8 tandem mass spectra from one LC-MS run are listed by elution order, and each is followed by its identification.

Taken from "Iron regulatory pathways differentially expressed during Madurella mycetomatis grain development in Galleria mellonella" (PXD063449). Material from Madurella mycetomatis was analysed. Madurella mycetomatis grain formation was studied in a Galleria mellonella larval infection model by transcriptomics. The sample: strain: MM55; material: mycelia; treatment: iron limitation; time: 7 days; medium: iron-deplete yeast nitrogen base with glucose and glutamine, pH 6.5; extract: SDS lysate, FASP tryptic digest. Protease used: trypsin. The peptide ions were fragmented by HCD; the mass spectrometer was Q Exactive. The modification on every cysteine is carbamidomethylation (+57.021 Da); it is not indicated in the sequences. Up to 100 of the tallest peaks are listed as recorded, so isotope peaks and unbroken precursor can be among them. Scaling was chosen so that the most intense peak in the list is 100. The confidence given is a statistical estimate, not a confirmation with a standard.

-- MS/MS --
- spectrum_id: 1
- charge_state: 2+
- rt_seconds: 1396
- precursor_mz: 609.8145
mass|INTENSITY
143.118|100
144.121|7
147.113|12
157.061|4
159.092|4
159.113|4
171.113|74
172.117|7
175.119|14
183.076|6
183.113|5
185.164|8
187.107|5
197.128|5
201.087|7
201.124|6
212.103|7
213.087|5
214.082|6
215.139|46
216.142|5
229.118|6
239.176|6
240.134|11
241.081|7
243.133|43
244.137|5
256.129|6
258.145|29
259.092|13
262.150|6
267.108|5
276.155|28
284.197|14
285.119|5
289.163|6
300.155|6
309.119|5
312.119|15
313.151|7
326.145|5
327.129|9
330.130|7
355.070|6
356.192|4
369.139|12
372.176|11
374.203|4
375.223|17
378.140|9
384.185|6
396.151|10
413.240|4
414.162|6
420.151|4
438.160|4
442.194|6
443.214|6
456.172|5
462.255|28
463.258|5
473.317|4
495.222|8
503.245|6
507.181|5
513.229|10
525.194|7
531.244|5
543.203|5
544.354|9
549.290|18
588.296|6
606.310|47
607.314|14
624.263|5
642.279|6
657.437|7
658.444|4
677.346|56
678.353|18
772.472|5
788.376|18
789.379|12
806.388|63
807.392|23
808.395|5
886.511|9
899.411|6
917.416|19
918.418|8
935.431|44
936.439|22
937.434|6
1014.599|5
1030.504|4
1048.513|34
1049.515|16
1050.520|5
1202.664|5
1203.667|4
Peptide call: AVLEEAGSSVEK
Assignment confidence: 0.99
Alternative assignments: none
Elemental formula: C51H87N13O21; Cleavages seen: 10 of 11; From protein: 2-iminobutanoate/2-iminopropanoate deaminase (MMYC01_202350, A0A175WEF5)
Fragment matches: a2 (143.12) | a2 isotope (144.12) | y1 (147.11) | int. SV-CO (159.11) | b2 (171.11) | b2 isotope (172.12) | int. EA-H2O (183.08) | int. SV (187.11) | int. EA (201.09) | int. VE-CO (201.12) | int. LE-CO (215.14) | int. LE-CO isotope (216.14) | int. VE (229.12) | int. EE-H2O (241.08) | int. LE (243.13) | int. LE isotope (244.14) | y2-H2O (258.15) | int. EE (259.09) | y2 (276.16) | b3 (284.20) | int. EEA-H2O (312.12) | int. EEA (330.13) | int. LEE (372.18) | y3 (375.22) | b4 (413.24) | int. LEEA (443.21) | y4 (462.26) | y4 isotope (463.26) | y5 (549.29) | y6-H2O (588.30) | y6 (606.31) | y6 isotope (607.31) | y7 (677.35) | y7 isotope (678.35) | y8-H2O (788.38) | y8-H2O isotope (789.38) | y8 (806.39) | y8 isotope (807.39) | y8 2nd isotope (808.40) | y9-H2O (917.42) | y9-H2O isotope (918.42) | y9 (935.43) | y9 isotope (936.44) | y9 2nd isotope (937.43) | y10-H2O (1030.50) | y10 (1048.51) | y10 isotope (1049.52) | y10 2nd isotope (1050.52)

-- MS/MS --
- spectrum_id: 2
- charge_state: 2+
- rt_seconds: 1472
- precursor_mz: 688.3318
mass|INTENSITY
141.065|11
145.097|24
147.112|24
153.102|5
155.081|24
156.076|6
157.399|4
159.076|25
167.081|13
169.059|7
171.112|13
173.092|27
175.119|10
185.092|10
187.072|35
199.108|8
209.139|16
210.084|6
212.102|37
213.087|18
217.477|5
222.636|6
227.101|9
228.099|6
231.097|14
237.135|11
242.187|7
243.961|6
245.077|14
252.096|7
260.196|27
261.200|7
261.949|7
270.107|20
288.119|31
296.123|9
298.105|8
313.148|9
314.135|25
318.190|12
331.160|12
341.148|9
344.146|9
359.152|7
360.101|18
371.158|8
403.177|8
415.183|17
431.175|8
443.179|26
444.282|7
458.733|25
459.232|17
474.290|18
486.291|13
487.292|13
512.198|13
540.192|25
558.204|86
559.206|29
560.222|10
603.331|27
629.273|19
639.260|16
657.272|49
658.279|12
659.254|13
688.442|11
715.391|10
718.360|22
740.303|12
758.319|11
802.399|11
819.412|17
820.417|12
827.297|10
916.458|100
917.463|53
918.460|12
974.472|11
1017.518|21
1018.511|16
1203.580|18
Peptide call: ATGETPTDEDVIK
Assignment confidence: 0.99
Alternative assignments: none
Elemental formula: C57H94N14O25; Cleavages seen: 9 of 12; From protein: Mitochondrial distribution and morphology protein 38 (MMYC01_207745, A0A175VVR2)
Fragment matches: a2 (145.10) | y1 (147.11) | b2-H2O (155.08) | b2 (173.09) | b3-H2O (212.10) | y2-H2O (242.19) | y2 (260.20) | y2 isotope (261.20) | int. TGE-H2O (270.11) | int. TGE (288.12) | int. PTD-H2O (296.12) | int. PTD (314.14) | a4 (331.16) | b4-H2O (341.15) | int. EDV (344.15) | b4 (359.15) | int. DED (360.10) | int. TPTD (415.18) | int. PTDE (443.18) | y8 2+ (458.73) | y8 2+ isotope (459.23) | y4 (474.29) | int. PTDED (558.20) | int. PTDED isotope (559.21) | y5 (603.33) | int. PTDEDV (657.27) | int. PTDEDV isotope (658.28) | y6 (718.36) | y7 (819.41) | y7 isotope (820.42) | y8 (916.46) | y8 isotope (917.46) | y8 2nd isotope (918.46) | y11 (1203.58)

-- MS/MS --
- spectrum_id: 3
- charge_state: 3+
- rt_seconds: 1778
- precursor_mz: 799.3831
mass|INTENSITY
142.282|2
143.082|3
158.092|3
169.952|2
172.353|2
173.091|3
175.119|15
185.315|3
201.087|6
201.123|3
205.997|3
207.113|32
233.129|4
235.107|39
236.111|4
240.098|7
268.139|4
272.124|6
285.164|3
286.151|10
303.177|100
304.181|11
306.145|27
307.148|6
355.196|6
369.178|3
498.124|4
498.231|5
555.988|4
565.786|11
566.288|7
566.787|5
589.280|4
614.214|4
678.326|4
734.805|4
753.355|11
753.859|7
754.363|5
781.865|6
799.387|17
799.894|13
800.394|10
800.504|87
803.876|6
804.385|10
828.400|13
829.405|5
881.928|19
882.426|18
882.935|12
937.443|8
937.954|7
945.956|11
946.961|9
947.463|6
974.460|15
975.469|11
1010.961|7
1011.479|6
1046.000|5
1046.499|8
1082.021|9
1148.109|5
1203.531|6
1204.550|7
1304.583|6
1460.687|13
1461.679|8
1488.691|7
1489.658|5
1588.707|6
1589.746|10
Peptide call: AYAAEQGVTPYDRPAGAYPDQR
Assignment confidence: 0.99
Alternative assignments: none
Elemental formula: C105H154N30O35; Cleavages seen: 11 of 21; From protein: Far upstream element-binding protein 2 (MMYC01_201497, A0A175WEF1)
Fragment matches: int. AA (143.08) | y1-NH3 (158.09) | int. AE-CO (173.09) | y1 (175.12) | int. AE (201.09) | int. VT (201.12) | a2 (207.11) | b2 (235.11) | b2 isotope (236.11) | int. AAE (272.12) | y2-NH3 (286.15) | y2 (303.18) | y2 isotope (304.18) | b3 (306.15) | b3 isotope (307.15) | int. GVTP (355.20) | y4-NH3 (498.23) | y10 2+ (565.79) | y10 2+ isotope (566.29) | y10 2+ 2nd isotope (566.79) | y5 (678.33) | y13 2+ (753.36) | y13 2+ isotope (753.86) | y13 2+ 2nd isotope (754.36) | y14 2+ (803.88) | y16 2+ (881.93) | y16 2+ isotope (882.43) | y16 2+ 2nd isotope (882.94) | y17-NH3 2+ (937.44) | y17 2+ (945.96) | y9 (974.46) | y9 isotope (975.47) | y19 2+ (1046.00) | y19 2+ isotope (1046.50) | y13-NH3 (1488.69) | y14-NH3 (1589.75)

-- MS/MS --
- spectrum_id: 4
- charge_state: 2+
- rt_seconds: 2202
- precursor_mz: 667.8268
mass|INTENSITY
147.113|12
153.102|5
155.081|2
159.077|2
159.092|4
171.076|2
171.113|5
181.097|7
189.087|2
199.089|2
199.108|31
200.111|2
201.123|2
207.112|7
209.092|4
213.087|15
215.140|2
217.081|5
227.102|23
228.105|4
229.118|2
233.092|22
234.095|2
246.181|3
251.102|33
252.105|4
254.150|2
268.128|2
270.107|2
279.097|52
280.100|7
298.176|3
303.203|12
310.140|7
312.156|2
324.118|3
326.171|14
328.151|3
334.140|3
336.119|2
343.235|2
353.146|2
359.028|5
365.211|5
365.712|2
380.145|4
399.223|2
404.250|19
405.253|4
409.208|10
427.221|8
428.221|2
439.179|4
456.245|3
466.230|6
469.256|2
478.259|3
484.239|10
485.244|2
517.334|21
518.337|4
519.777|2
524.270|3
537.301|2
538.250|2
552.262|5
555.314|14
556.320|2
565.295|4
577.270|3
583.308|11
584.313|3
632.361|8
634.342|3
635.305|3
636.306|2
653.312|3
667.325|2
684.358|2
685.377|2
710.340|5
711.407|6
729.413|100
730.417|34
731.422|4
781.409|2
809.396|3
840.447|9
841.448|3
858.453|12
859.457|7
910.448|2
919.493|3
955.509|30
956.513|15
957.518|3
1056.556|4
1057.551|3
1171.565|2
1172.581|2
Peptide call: YDTPEPDLTGVK
Assignment confidence: 0.99
Alternative assignments: none
Elemental formula: C59H91N13O22; Cleavages seen: 10 of 11; From protein: ATP-dependent 6-phosphofructokinase (MMYC01_206526, A0A175VSN8)
Fragment matches: y1 (147.11) | int. TG (159.08) | int. TP-CO (171.11) | int. TP-H2O (181.10) | int. DT-CO (189.09) | int. TP (199.11) | int. TP isotope (200.11) | int. DL-CO (201.12) | int. PE-H2O (209.09) | int. PD (213.09) | int. LT (215.14) | int. DT (217.08) | int. PE (227.10) | int. PE isotope (228.11) | int. DL (229.12) | y2 (246.18) | a2 (251.10) | a2 isotope (252.11) | b2 (279.10) | b2 isotope (280.10) | y3 (303.20) | int. TPE-H2O (310.14) | int. PDL (326.17) | int. TPE (328.15) | y7 2+ (365.21) | y7 2+ isotope (365.71) | b3 (380.15) | y4 (404.25) | y4 isotope (405.25) | int. PDLT (427.22) | int. PDLT isotope (428.22) | int. PEPD (439.18) | y9-H2O 2+ (469.26) | y9 2+ (478.26) | int. PDLTG (484.24) | int. PDLTG isotope (485.24) | y5 (517.33) | y5 isotope (518.34) | y10-H2O 2+ (519.78) | int. PEPDL (552.26) | int. PDLTGV (583.31) | int. PDLTGV isotope (584.31) | y6 (632.36) | int. PEPDLT (653.31) | y7-H2O (711.41) | y7 (729.41) | y7 isotope (730.42) | y7 2nd isotope (731.42) | y8-H2O (840.45) | y8-H2O isotope (841.45) | y8 (858.45) | y8 isotope (859.46) | y9 (955.51) | y9 isotope (956.51) | y9 2nd isotope (957.52) | y10 (1056.56) | y10 isotope (1057.55)

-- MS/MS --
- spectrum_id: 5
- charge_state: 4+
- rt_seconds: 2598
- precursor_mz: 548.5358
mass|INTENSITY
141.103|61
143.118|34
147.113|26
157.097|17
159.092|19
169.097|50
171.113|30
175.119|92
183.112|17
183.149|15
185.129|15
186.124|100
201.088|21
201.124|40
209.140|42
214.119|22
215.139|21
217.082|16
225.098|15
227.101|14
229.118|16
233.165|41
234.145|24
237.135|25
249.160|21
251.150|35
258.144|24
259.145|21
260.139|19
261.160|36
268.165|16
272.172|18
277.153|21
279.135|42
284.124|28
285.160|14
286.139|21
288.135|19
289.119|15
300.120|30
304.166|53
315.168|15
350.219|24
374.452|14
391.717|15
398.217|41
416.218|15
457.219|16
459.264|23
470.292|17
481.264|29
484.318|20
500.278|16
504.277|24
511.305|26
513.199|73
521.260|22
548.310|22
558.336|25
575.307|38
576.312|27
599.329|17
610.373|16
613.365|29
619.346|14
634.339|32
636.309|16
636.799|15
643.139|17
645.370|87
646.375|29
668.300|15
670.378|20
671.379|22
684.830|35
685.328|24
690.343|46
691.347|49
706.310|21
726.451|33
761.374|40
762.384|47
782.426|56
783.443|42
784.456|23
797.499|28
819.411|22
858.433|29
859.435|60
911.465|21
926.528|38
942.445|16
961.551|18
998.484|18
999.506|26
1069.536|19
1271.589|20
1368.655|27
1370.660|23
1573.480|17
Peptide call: NVLFLHVPSDASEHSVQVGR
Assignment confidence: 0.99
Alternative assignments: none
Elemental formula: C96H151N29O30; Cleavages seen: 12 of 19; From protein: Pyroglutamyl-peptidase 1 (MMYC01_202334, A0A175WDY6)
Fragment matches: y1 (175.12) | a2 (186.12) | b2 (214.12) | int. PSD (300.12) | int. SVQ (315.17) | int. LHV (350.22) | y7 2+ (391.72) | int. FLH (398.22) | y4 (459.26) | int. LFLH (511.31) | y5 (558.34) | y12 2+ (636.31) | y6 (645.37) | y6 isotope (646.38) | y13 2+ (684.83) | y13 2+ isotope (685.33) | y7 (782.43) | b16-NH3 2+ (858.43) | y16 2+ (859.44) | y8 (911.47) | y9 (998.48) | y10 (1069.54) | y12 (1271.59) | y13 (1368.66)
Probably co-isolated: KEELVALPADATLDR, 3+, precursor 547.63. Ions: b2 (258.14) | y4 (504.28) | b6 (670.38) | y6 (690.34) | y7 (761.37)

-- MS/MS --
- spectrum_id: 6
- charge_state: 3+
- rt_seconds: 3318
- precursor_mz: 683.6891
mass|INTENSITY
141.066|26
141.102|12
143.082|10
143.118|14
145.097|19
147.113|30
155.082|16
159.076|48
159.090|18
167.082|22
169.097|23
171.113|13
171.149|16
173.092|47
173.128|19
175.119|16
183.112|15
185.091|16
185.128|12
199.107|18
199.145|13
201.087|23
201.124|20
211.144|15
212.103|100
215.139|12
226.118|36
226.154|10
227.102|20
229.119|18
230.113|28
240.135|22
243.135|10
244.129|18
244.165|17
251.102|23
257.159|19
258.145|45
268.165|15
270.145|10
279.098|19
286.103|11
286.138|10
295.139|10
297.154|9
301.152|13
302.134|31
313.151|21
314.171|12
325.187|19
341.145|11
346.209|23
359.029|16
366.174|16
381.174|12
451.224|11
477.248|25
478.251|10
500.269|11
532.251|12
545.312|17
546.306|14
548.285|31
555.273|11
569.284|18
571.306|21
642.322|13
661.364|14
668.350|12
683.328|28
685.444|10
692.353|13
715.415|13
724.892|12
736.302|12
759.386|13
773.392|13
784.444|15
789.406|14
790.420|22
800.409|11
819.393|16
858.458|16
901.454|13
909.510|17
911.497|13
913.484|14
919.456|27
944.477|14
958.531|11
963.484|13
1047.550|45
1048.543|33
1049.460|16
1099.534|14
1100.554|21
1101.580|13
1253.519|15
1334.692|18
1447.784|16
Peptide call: ASAATAELSSIKEELAMAQK
Assignment confidence: 0.99
Alternative assignments: none
Elemental formula: C86H149N23O32S; Cleavages seen: 13 of 19; From protein: Uncharacterized protein (MMYC01_209311, A0A175VU27)
Fragment matches: b2-H2O (141.07) | y1 (147.11) | b2 (159.08) | b3-H2O (212.10) | int. AAT-H2O (226.12) | b3 (230.11) | int. AAT (244.13) | y2-H2O (257.16) | y2-NH3 (258.15) | b4 (301.15) | int. TAE (302.13) | int. AEL (314.17) | y3 (346.21) | y8-H2O 2+ (451.22) | y4 (477.25) | y4 isotope (478.25) | int. IKEE (500.27) | y5 (548.29) | y6 (661.36) | y7-NH3 (773.39) | y7 (790.42) | y8 (919.46) | y9 (1047.55) | y12 (1334.69) | y13 (1447.78)

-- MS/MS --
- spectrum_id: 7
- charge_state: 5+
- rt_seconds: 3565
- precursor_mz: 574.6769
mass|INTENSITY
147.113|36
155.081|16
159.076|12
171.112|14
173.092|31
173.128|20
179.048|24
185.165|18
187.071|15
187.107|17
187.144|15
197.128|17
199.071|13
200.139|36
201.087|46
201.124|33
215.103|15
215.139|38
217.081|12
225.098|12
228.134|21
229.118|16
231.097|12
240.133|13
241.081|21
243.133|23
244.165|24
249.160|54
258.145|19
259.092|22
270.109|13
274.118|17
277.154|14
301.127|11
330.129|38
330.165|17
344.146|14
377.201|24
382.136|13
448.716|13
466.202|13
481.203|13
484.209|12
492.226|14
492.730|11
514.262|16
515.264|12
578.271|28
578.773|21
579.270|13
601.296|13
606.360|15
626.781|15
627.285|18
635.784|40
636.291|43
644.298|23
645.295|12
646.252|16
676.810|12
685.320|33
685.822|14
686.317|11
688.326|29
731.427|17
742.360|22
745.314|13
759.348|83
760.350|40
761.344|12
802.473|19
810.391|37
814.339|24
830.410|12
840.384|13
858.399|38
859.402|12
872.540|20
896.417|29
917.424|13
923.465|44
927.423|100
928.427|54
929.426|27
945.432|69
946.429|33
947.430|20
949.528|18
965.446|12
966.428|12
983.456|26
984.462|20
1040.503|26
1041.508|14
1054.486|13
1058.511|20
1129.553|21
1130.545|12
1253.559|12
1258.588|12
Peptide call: LTYHEDVSIAEEIVDTASHASSHTEK
Assignment confidence: 0.99
Alternative assignments: none
Elemental formula: C122H189N33O47; Cleavages seen: 18 of 25; From protein: Woronin body major protein (MMYC01_210420, A0A175VPL2)
Fragment matches: y1 (147.11) | int. TA-H2O (155.08) | int. AS (159.08) | int. TA (173.09) | int. SI-CO (173.13) | int. VS (187.11) | a2 (187.14) | b2-H2O (197.13) | int. DT-H2O (199.07) | int. AE (201.09) | int. SI (201.12) | int. DV (215.10) | b2 (215.14) | int. DT (217.08) | int. SH (225.10) | int. TE (231.10) | int. EE-H2O (241.08) | int. EI (243.13) | y2-H2O (258.15) | int. EE (259.09) | int. YH (301.13) | int. AEE (330.13) | int. EDV (344.15) | y3 (377.20) | int. HED (382.14) | y8 2+ (448.72) | int. HEDV (481.20) | y9 2+ (492.23) | y9 2+ isotope (492.73) | y4 (514.26) | y11 2+ (578.27) | y11 2+ isotope (578.77) | y11 2+ 2nd isotope (579.27) | y5 (601.30) | y12-H2O 2+ (626.78) | y12-H2O 2+ isotope (627.29) | y12 2+ (635.78) | y12 2+ isotope (636.29) | b5 (644.30) | y13-NH3 2+ (676.81) | y13 2+ (685.32) | y13 2+ isotope (685.82) | y6 (688.33) | b7-H2O (840.38) | b7 (858.40) | b7 isotope (859.40) | y8 (896.42) | b8-H2O (927.42) | b8-H2O isotope (928.43) | b8-H2O 2nd isotope (929.43) | b8 (945.43) | b8 isotope (946.43) | b8 2nd isotope (947.43) | y9-H2O (965.45) | y9-NH3 (966.43) | y9 (983.46) | y9 isotope (984.46) | b9-H2O (1040.50) | b9-H2O isotope (1041.51) | y10 (1054.49) | b9 (1058.51) | b10 (1129.55) | b11 (1258.59)

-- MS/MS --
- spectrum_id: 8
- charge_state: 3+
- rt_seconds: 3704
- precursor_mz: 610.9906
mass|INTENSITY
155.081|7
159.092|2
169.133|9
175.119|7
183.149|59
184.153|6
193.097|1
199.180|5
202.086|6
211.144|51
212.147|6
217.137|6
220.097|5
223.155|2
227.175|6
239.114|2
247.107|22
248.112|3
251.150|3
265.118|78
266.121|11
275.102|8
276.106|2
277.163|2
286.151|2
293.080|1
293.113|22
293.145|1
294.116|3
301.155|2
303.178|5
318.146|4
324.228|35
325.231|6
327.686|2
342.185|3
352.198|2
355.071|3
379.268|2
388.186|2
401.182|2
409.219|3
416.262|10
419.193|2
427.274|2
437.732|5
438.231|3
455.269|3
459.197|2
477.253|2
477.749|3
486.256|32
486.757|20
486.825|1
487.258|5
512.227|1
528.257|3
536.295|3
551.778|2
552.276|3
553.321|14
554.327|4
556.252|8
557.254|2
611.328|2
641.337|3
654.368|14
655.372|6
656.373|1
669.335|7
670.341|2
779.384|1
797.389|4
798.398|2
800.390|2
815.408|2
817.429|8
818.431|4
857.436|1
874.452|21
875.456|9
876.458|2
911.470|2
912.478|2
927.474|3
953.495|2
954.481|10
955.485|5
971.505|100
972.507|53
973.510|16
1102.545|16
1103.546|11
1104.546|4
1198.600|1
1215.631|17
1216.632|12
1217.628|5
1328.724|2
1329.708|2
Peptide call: EYLPILMPGYTHLQR
Assignment confidence: 0.99
Alternative assignments: none
Elemental formula: C85H131N21O22S; Cleavages seen: 12 of 14
Fragment matches: int. PG (155.08) | y1 (175.12) | int. LP-CO (183.15) | int. LP-CO isotope (184.15) | int. IL-CO (199.18) | int. LP (211.14) | int. LP isotope (212.15) | int. HL-CO (223.16) | int. IL (227.18) | int. TH (239.11) | int. HL (251.15) | a2 (265.12) | a2 isotope (266.12) | b2-H2O (275.10) | b2-H2O isotope (276.11) | y4 2+ (277.16) | y2-NH3 (286.15) | b2 (293.11) | b2 isotope (294.12) | y2 (303.18) | int. PGY (318.15) | int. LPI (324.23) | int. LPI isotope (325.23) | y5 2+ (327.69) | int. LMP (342.19) | int. THL (352.20) | b3-H2O (388.19) | y6 2+ (409.22) | y3 (416.26) | int. PGYT (419.19) | y7 2+ (437.73) | y7 2+ isotope (438.23) | int. PILM (455.27) | int. GYTH (459.20) | y8-H2O 2+ (477.25) | y8 2+ (486.26) | y8 2+ isotope (486.76) | y8 2+ 2nd isotope (487.26) | y4-NH3 (536.30) | y9 2+ (551.78) | y9 2+ isotope (552.28) | y4 (553.32) | y4 isotope (554.33) | int. PGYTH (556.25) | int. PGYTH isotope (557.25) | y5 (654.37) | y5 isotope (655.37) | y5 2nd isotope (656.37) | int. PGYTHL (669.34) | int. PGYTHL isotope (670.34) | y6 (817.43) | y6 isotope (818.43) | y7 (874.45) | y7 isotope (875.46) | y7 2nd isotope (876.46) | y8-H2O (953.50) | y8-NH3 (954.48) | y8-NH3 isotope (955.49) | y8 (971.51) | y8 isotope (972.51) | y8 2nd isotope (973.51) | y9 (1102.55) | y9 isotope (1103.55) | y9 2nd isotope (1104.55) | y10-NH3 (1198.60) | y10 (1215.63) | y10 isotope (1216.63) | y10 2nd isotope (1217.63) | y11 (1328.72)